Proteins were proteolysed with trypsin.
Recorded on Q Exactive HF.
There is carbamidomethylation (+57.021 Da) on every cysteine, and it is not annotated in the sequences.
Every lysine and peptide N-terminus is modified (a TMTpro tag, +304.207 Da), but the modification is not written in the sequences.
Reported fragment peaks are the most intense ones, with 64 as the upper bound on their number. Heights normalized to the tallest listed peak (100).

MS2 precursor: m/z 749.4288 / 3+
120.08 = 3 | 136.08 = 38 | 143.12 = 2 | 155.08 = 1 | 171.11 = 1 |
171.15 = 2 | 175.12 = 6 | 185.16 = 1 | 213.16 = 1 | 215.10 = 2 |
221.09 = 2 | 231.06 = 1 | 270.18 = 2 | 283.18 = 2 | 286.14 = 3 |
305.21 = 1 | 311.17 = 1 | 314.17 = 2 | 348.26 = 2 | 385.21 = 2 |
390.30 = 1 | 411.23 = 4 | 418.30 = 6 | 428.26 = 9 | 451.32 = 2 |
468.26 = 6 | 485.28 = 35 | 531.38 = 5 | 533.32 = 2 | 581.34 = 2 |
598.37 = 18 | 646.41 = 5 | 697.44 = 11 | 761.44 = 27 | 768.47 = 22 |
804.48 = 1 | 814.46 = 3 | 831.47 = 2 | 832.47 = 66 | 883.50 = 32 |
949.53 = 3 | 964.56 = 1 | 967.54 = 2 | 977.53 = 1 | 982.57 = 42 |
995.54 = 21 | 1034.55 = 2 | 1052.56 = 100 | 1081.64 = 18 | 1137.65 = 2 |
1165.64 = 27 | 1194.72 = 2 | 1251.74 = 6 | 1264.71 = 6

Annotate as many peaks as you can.
175.12 = y1 +R, 428.26 = y4 +PGV, 485.28 = y5 +G, 598.37 = y6 +L, 697.44 = y7 +V, 768.47 = y8 +A, 883.50 = y9 +D, 982.57 = y10 +V, 1081.64 = y11 +V, 1194.72 = y12 +L, 1251.74 = y13 +G, 418.30 = b1 +L, 531.38 = b2 +I, 646.41 = b3 +D, 761.44 = b4 +D, 832.47 = b5 +A, 995.54 = b6 +Y, 1052.56 = b7 +G, 1165.64 = b8 +L, 1264.71 = b9 +V, 411.23 = y4-NH3, 468.26 = y5-NH3, 581.34 = y6-NH3, 964.56 = y10-H2O, 814.46 = b5-H2O, 977.53 = b6-H2O, 1034.55 = b7-H2O, 390.30 = a1, 804.48 = a5, 967.54 = a6, 1137.65 = a8, 143.12 = int GL-CO, 155.08 = int GP, 171.11 = int GL, 185.16 = int LV-CO, 213.16 = int LV, 215.10 = int VD, 221.09 = int YG, 231.06 = int DD, 270.18 = int GLV, 286.14 = int VDA, 311.17 = int GPGV, 314.17 = int VVD, 385.21 = int VVDA, 136.08 = imm(Y), 305.21 = intact tag

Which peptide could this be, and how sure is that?
LIDDAYGLVVDAVLGPGVR
Probability: 99%

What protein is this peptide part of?
YjeF N-terminal domain containing 3 (Yjefn3, F1M695), residues 166 to 184.

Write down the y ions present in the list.
y1, y4, y5, y6, y7, y8, y9, y10, y11, y12 and y13.